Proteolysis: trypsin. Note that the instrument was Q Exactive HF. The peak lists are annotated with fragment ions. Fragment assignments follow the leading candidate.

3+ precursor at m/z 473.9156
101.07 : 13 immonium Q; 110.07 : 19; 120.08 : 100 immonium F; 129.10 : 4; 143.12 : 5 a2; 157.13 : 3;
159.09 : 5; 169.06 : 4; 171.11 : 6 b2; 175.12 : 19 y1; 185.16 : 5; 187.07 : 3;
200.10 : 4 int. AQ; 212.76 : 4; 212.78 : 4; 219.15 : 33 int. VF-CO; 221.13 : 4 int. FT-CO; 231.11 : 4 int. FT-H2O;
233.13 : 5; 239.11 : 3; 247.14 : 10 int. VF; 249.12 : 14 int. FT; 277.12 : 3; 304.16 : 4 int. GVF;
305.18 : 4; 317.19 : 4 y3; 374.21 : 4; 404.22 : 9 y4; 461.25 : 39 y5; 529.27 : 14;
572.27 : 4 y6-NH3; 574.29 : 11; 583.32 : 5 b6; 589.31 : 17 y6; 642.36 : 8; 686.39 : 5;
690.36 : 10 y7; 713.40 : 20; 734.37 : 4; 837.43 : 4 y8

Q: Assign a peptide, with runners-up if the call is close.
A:
1. VAQQGVFTQGSAAR - 99%

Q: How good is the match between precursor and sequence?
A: The theoretical value, m/z 473.9162, yields a relative error of -1.2 ppm.

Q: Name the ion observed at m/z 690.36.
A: m/z 690.36 is assigned as y7, that is, the last 7 residues (TQGSAAR), charge 1+.